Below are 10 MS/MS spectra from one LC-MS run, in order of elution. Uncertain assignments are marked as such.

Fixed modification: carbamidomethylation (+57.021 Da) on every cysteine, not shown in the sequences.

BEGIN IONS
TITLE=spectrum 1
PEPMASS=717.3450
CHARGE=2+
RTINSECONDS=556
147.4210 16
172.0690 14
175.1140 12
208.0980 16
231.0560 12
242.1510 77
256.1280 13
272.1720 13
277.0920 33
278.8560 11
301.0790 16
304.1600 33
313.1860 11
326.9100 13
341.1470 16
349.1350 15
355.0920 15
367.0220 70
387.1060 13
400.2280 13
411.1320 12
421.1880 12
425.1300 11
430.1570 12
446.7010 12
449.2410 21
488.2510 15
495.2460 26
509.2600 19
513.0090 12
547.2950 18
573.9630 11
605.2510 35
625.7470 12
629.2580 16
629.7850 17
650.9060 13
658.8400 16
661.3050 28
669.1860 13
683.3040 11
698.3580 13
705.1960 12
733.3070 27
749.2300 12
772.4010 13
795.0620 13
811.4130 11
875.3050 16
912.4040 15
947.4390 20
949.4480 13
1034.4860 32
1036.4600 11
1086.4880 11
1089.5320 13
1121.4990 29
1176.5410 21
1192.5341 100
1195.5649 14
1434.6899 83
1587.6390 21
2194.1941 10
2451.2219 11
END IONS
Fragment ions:
304.16 → y(2) +ER
605.25 → y(5) +ADD
733.31 → y(6) +Q
947.44 → y(8) +TL
1121.50 → y(10) +SS
1192.53 → y(11) +A
242.15 → b(2) +LQ
313.19 → b(3) +A
430.16 → internal QADD
Ranked matches:
#1 LQASSTLQADDER, 99%
PTMs: none | Calculated monoisotopic mass: 1432.6794 Da | Bond coverage: 6 of 12 | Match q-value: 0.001 | Stretches of unproven order: L1-Q2, T6-L7, A9-D11, E12-R13

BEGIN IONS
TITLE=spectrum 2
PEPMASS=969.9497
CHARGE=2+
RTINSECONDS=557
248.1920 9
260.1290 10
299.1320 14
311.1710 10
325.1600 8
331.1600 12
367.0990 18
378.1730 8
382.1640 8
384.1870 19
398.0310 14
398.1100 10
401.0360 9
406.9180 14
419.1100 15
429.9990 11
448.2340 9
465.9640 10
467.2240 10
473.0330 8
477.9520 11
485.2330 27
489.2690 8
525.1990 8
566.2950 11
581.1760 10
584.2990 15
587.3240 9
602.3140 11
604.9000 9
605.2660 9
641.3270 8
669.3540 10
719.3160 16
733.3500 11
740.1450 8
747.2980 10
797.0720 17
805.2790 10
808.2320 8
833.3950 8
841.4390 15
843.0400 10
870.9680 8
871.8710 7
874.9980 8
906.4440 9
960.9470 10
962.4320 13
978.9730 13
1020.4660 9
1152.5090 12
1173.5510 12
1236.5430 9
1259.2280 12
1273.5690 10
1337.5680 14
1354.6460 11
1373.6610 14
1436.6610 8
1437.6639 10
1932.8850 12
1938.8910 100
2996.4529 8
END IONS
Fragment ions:
489.27 → y(4)
733.35 → y(6) +PM(ox)
1020.47 → y(9) +DAT
1236.54 → y(11) +SE
1337.57 → y(12) +T
1436.66 → y(13) +V
833.40 → y(16)²⁺ +TGA
602.31 → b(7)
669.35 → y(6)-CH4SO
841.44 → y(8)-CH4SO
485.23 → b(6)-H2O
584.30 → b(7)-H2O
960.95 → p-H2O²⁺
1938.89 → p
1437.66 → y(13) iso1
Ranked matches:
#1 ATTTGAVTSEDATPM(ox)QDVK, 90%
PTMs: oxidation on M15 | Calculated monoisotopic mass: 1937.8888 Da | Bond coverage: 7 of 18 | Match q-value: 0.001 | Stretches of unproven order: A1-T3, T4-A6, S9-E10, D11-T13, P14-M15, Q16-K19

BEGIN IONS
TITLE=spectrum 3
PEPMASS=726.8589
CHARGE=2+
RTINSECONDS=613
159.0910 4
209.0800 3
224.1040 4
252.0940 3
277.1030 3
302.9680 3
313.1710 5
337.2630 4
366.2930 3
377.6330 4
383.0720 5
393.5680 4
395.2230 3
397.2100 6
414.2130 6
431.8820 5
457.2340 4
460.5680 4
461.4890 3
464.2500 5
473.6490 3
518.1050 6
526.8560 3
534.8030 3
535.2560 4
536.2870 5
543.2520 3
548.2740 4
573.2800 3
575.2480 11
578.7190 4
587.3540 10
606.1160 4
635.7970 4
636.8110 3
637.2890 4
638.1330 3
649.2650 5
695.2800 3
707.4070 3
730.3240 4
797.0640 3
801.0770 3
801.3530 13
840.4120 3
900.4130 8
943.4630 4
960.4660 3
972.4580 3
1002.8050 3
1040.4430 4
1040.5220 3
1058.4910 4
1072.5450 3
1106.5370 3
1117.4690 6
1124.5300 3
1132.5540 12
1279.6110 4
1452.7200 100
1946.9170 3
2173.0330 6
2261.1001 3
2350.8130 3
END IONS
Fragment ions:
395.22 → y(3) +TFK
801.35 → b(7)
900.41 → b(8) +V
1058.49 → b(10) +AS
464.25 → y(4)-H2O
1452.72 → p
Ranked matches:
#1 AESMRPEVASTFK, 90%
PTMs: none | Calculated monoisotopic mass: 1451.7079 Da | Bond coverage: 3 of 12 | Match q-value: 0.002 | Stretches of unproven order: A1-E7, A9-S10, T11-K13

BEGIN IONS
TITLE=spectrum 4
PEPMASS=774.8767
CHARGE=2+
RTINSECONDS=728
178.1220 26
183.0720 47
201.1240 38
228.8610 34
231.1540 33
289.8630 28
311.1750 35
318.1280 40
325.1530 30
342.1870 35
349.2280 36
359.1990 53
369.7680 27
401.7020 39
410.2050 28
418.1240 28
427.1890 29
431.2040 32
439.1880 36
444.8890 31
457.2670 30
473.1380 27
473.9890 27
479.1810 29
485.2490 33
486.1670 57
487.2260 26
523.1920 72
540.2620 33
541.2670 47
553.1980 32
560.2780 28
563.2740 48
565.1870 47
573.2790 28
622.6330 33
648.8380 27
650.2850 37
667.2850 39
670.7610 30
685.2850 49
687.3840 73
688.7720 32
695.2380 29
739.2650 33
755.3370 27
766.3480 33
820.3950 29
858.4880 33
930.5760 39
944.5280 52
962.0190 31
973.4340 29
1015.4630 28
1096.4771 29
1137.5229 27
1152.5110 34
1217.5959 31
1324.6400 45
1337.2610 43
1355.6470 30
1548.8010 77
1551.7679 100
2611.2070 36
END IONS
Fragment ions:
359.20 → y(3) +PSR
687.38 → y(7)
944.53 → y(10) +SGL
318.13 → b(3) +SET
Ranked matches:
#1 SETTDASGLSAGLPSR, 90%
PTMs: none | Calculated monoisotopic mass: 1547.7427 Da | Bond coverage: 4 of 15 | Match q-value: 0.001 | Stretches of unproven order: S1-T3, T4-A6, S7-L9, S10-L13, P14-R16

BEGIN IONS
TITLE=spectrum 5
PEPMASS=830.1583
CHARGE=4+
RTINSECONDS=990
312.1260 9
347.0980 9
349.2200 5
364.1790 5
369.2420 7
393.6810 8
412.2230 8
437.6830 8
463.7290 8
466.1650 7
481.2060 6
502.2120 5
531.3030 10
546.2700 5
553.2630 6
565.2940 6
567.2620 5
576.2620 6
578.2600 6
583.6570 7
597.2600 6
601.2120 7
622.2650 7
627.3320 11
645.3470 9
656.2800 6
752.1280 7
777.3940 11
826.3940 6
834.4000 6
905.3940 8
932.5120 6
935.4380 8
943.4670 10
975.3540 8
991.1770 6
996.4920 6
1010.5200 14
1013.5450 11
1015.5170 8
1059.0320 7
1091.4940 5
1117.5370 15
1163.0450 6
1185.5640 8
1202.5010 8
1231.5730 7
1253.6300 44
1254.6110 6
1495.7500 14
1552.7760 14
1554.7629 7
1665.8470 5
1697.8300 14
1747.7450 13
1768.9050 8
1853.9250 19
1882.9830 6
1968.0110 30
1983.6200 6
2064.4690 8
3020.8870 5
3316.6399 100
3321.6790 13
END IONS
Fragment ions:
1253.63 → y(11)
1495.75 → y(13) +IE
1552.78 → y(14) +G
1665.85 → y(15) +L
1853.93 → y(17) +ST
1010.52 → y(19)-H2O²⁺
Ranked matches:
#1 LAESTNSTNQSFAISTLGIEHEVDENGAVKR, 60%

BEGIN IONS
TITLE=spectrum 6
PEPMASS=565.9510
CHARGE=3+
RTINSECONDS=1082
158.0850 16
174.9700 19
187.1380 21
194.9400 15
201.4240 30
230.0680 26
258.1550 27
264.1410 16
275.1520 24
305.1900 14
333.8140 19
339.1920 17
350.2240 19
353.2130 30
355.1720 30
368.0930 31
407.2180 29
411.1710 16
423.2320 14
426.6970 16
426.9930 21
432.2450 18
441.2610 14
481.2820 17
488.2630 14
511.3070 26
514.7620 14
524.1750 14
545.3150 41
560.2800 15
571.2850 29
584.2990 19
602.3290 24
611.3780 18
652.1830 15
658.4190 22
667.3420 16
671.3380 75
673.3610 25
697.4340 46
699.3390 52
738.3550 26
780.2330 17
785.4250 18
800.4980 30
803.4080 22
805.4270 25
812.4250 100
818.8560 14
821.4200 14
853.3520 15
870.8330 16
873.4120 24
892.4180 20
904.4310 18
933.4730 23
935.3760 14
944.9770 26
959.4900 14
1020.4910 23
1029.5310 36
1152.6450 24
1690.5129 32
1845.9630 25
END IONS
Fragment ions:
571.29 → b(5)
699.34 → b(6) +Q
812.43 → b(7) +L
959.49 → b(8) +F
258.16 → y(2)-CH4SO
602.33 → y(6)-CH4SO
673.36 → y(7)-CH4SO
560.28 → p-NH3³⁺
Ranked matches:
#1 RDEIGQLFASIGSM(ox)R, 90%
PTMs: oxidation on M14 | Calculated monoisotopic mass: 1694.8410 Da | Bond coverage: 4 of 14 | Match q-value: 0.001 | Stretches of unproven order: R1-G5, A9-R15

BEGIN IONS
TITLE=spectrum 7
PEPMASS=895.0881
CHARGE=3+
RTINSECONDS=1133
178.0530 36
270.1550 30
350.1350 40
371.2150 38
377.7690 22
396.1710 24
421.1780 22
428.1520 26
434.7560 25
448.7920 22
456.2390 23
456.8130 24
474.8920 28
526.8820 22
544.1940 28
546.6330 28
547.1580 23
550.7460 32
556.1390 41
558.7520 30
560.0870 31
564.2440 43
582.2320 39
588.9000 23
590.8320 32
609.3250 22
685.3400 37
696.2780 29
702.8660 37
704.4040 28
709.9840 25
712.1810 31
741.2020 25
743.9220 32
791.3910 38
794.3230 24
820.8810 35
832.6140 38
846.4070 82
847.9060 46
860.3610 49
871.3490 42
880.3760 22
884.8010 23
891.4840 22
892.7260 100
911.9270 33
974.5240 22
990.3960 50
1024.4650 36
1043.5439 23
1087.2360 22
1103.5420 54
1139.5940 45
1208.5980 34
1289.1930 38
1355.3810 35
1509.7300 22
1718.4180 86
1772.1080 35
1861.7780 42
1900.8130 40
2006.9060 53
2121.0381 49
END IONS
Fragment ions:
609.33 → y(5)
846.41 → y(17)²⁺
911.93 → y(18)²⁺ +M
2121.04 → y(21) +LNA
350.14 → b(3) +AYD
421.18 → b(4) +A
Ranked matches:
#1 AYDAAALNAMGGPSSDFGHAAVLSAYR, 60%

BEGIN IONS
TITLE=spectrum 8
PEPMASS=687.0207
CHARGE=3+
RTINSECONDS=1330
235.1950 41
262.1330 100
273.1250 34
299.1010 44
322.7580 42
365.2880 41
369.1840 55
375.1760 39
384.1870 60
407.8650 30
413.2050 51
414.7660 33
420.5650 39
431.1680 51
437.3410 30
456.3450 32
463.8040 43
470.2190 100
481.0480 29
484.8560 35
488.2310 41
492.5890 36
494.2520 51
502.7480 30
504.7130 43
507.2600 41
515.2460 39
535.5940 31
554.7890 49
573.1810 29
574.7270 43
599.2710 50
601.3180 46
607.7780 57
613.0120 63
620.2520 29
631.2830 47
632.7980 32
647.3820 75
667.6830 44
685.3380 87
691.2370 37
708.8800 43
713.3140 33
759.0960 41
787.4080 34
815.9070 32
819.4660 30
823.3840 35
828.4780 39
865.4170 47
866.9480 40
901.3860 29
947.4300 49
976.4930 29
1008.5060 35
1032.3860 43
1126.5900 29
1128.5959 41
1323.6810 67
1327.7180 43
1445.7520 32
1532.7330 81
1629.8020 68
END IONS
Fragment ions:
262.13 → y(2) +DK
488.23 → y(4) +PE
601.32 → y(5) +L
1126.59 → y(10)
1445.75 → y(13) +AFT
685.34 → b(7)
470.22 → y(4)-H2O
554.79 → y(10)-H2O²⁺
1629.80 → y(15)-NH3
Ranked matches:
#1 IALDSNAFTPIDSLLPEDK, 90%
PTMs: none | Calculated monoisotopic mass: 2058.0521 Da | Bond coverage: 6 of 18 | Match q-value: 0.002 | Stretches of unproven order: I1-N6, F8-T9, P10-L14, P16-E17, D18-K19

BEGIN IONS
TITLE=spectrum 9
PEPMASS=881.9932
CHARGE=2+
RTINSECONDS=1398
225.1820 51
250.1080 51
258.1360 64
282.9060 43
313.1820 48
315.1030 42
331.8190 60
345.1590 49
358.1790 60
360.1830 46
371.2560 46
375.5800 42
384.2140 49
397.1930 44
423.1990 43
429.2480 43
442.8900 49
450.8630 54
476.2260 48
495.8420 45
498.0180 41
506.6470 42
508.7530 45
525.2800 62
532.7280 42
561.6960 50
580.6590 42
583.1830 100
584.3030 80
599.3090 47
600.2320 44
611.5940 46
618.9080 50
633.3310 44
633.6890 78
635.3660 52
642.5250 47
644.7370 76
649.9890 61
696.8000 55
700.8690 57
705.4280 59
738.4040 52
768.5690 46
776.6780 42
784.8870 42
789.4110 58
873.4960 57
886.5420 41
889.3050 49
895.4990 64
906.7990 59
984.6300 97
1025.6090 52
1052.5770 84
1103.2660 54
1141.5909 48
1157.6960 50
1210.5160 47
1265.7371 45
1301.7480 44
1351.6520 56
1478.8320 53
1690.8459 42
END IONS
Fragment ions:
738.40 → y(6)
1478.83 → y(14)
599.31 → b(8)
1025.61 → b(12)
873.50 → p-NH3²⁺
Ranked matches:
#1 AAAALGSGLTVLGVM(ox)LFR, 60%

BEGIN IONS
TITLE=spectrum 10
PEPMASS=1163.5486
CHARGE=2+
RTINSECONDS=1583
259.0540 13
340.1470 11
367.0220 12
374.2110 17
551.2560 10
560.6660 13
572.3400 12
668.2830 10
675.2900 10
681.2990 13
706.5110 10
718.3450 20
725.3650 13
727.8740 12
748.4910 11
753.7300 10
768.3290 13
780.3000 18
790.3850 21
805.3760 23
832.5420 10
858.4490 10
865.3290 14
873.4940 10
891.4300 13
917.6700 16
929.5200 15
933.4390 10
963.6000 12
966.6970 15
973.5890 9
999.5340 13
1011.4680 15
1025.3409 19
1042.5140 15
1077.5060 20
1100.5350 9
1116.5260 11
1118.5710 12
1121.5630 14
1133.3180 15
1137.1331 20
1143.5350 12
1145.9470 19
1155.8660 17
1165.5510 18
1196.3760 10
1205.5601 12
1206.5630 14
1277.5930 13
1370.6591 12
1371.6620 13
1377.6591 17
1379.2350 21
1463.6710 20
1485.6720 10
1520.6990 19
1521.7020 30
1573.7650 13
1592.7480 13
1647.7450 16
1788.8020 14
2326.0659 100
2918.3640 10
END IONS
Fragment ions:
374.21 → y(3) +AQR
790.39 → y(6) +ETW
891.43 → y(7) +T
1077.51 → y(8) +W
1206.56 → y(9) +E
1277.59 → y(10) +A
1463.67 → y(12) +SV
1520.70 → y(13) +G
1573.77 → y(14)-H2O
1647.75 → b(15)-H2O
1521.70 → y(13) iso1
Ranked matches:
#1 LTYDELAGSVAEWTETWAQR, 90%
PTMs: none | Calculated monoisotopic mass: 2325.0913 Da | Bond coverage: 8 of 19 | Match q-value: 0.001 | Stretches of unproven order: L1-A7, S9-V10, E15-W17, A18-R20

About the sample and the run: The specimen is from Halobacterium salinarum NRC-1. Experimental condition: strain: NRC-1; material: cell envelope extract; extract: cell envelope proteins, tryptic digest. Digested with trypsin. Mass spectrometer: maXis.